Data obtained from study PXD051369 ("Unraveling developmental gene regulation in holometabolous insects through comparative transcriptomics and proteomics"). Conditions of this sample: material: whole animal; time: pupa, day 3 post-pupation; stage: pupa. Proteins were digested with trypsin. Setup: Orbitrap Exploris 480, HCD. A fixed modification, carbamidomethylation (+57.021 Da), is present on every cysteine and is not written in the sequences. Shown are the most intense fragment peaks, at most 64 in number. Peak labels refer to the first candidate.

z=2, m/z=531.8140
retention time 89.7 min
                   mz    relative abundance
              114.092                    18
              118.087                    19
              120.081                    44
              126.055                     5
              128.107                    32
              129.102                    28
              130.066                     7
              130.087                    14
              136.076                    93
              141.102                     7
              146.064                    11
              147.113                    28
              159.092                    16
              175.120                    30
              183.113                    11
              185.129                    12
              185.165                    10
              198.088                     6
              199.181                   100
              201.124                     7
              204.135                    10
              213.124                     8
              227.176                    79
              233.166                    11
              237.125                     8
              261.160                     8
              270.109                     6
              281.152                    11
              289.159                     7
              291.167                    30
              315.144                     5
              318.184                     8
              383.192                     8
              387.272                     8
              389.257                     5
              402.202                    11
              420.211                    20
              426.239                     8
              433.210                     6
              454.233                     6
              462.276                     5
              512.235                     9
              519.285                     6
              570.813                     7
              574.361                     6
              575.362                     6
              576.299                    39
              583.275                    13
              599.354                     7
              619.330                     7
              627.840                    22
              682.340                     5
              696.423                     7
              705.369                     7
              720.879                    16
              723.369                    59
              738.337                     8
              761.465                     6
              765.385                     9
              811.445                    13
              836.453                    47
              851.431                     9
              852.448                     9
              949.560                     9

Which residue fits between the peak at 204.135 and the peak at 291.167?
Here the gap is 87.032, a match for serine (S) with its residue mass of 87.032.

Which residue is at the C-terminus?
K = lysine.

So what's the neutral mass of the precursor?
1061.613 Da; that is (m/z − 1.00728) times 2.

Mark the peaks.
147.113 [y1 +K]; 204.135 [y2 +G]; 291.167 [y3 +S]; 420.211 [y4 +E]; 576.299 [y6 +GV]; 723.369 [y7 +F]; 836.453 [y8 +I]; 227.176 [b2 +IL]; 129.102 [y1-H2O]; 130.087 [y1-NH3]; 402.202 [y4-H2O]; 199.181 [a2]; 233.166 [internal IF-CO]; 261.160 [internal IF]; 318.184 [internal IFG]; 433.210 [internal FGVE]; 120.081 [immonium F]

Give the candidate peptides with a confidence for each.
ILIFGVESGK
Reliability: 99%

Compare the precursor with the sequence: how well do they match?
Theoretical m/z 531.8133; mass error +1.3 ppm.

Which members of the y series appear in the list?
y1, y2, y3, y4, y6, y7 and y8.

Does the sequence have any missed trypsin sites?
No missed cleavages.